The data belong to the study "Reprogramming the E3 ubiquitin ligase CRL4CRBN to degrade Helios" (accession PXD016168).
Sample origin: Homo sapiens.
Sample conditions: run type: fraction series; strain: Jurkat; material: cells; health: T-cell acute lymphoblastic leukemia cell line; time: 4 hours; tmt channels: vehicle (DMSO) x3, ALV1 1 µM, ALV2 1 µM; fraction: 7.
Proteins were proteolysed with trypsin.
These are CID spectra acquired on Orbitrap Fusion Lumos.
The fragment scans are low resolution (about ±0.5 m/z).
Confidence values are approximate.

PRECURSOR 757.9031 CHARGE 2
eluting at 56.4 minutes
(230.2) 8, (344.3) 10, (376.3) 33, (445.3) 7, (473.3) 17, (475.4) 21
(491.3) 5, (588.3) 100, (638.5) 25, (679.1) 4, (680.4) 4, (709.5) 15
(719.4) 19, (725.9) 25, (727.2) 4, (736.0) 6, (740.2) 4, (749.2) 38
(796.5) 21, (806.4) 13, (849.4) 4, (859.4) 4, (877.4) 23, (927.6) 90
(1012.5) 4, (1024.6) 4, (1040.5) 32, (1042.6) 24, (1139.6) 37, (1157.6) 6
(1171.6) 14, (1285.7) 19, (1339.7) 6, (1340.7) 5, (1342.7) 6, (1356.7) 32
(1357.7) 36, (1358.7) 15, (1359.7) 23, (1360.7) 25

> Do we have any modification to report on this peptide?
Yes, the following: a TMT 6/10/11-plex tag on the N-terminus and a TMT 6/10/11-plex tag on K9.

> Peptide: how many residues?
It has 9 residues.

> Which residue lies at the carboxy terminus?
Lysine, i.e. K.

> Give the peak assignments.
y_1 376.3, y_2 475.4, y_3 638.5, y_4 709.5, y_5 796.5, y_6 927.6, y_7 1042.6, y_8 1171.6, b_1 344.3, b_2 473.3, b_3 588.3, b_4 719.4, b_5 806.4, b_6 877.4, b_7 1040.5, b_8 1139.6, y_7-H2O 1024.6, b_6-H2O 859.4, a_2 445.3, a_6 849.4, a_7 1012.5, precursor-H2O++ 749.2

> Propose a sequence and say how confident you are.
[+229.1629]-NEDMSAYVK[+229.1629]
Conf.: near certain